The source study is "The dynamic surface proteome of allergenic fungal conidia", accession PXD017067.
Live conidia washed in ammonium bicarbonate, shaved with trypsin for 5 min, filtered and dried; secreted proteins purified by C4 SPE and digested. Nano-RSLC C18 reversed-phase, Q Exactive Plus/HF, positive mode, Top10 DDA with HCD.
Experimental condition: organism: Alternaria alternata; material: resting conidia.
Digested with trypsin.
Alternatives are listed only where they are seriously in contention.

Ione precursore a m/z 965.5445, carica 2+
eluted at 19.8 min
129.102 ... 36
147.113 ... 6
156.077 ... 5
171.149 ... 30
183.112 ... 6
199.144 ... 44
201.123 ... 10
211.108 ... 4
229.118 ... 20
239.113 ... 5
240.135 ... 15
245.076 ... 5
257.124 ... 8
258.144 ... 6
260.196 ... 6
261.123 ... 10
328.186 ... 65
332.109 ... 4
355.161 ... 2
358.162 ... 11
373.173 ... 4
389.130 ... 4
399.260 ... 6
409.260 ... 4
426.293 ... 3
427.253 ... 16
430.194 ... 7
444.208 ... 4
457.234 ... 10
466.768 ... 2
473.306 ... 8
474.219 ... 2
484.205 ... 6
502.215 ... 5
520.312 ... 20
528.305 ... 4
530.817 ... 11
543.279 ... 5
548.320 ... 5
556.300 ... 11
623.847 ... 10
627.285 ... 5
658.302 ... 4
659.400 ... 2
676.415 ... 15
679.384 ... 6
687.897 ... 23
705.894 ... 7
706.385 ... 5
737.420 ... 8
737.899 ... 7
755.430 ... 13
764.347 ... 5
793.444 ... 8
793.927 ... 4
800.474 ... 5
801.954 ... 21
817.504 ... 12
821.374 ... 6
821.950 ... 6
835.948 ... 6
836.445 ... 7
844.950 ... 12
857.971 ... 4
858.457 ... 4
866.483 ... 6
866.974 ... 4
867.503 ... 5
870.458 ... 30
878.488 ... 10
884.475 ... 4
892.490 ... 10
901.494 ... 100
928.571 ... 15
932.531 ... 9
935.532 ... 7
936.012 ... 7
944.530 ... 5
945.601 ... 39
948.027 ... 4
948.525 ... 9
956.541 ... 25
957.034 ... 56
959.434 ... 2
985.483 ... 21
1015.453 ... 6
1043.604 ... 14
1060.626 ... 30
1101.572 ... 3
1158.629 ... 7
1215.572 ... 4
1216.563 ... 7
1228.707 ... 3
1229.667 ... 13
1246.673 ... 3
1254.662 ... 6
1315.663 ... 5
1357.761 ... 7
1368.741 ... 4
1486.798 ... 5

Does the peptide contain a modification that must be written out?
The answer is no.

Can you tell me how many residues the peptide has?
Its length is 16 residues.

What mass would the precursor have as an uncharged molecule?
Computed: 1929.074 Da. Method: (m/z − 1.00728) × 2.

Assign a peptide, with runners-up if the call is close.
VVEVEKADDIRRPYIK (99%)

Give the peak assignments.
y1-H2O (129.102), y1 (147.113), a2 (171.149), b2 (199.144), int(VE-CO) (201.123), int(VE-H2O) (211.108), int(VE) (229.118), int(EK-H2O) (240.135), int(EK) (258.144), y2 (260.196), int(PY) (261.123), b3 (328.186), int(EVE) (358.162), a4 (399.260), int(IRR) (426.293), b4 (427.253), int(KADD) (430.194), int(EKAD) (444.208), y4 (520.312), a5 (528.305), y8++ (530.817), b5 (556.300), y10++ (623.847), y5 (676.415), y11-NH3++ (679.384), y11++ (687.897), b12++ (705.894), b7-H2O (737.420), b7 (755.430), y13-NH3++ (793.444), y13++ (801.954), b14++ (835.948), b14++ iso1 (836.445), b8 (870.458), b15++ (892.490), y7-NH3 (928.571), y7 (945.601), p-H2O++ (956.541), p-NH3++ (957.034), b9 (985.483), y8-NH3 (1043.604), y8 (1060.626), y9-NH3 (1158.629), y10-NH3 (1229.667), b11 (1254.662), y11-NH3 (1357.761), y12-NH3 (1486.798)

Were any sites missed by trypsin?
Cleavage was missed after K6 and R11, for a total of 2.